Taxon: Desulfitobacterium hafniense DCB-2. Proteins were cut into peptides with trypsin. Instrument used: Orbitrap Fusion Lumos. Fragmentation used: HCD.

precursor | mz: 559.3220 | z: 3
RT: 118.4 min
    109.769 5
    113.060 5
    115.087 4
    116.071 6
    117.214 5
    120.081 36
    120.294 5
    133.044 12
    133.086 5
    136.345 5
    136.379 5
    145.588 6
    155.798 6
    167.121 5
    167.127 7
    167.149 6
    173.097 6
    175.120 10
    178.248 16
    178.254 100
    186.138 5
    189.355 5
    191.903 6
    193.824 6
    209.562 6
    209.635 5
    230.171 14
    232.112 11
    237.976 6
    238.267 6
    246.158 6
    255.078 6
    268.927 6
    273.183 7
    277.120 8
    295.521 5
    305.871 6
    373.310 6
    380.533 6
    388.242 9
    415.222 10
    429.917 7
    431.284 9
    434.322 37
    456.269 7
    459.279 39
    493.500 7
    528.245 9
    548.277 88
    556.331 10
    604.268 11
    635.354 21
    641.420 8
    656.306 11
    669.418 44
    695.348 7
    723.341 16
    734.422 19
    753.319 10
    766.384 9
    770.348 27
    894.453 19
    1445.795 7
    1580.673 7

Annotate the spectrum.
175.12 = y1, 246.16 = y2, 635.35 = y5, 734.42 = y6, 894.45 = y7, 388.24 = b2, 459.28 = b3, 556.33 = b4, 669.42 = b5, 431.28 = a3, 641.42 = a5, 120.08 = immonium F, 133.04 = immonium C(cam), 230.17 = intact tag

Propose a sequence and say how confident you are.
(+229.16)-TGAPLIC(+57.02)VFELAR (0.99)

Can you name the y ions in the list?
y1, y2, y5, y6 and y7.

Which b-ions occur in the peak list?
b2, b3, b4 and b5.

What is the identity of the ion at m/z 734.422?
m/z 734.422 represents y6, namely the last 6 residues (VFELAR), charge 1+.

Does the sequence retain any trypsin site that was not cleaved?
Missed sites: 0.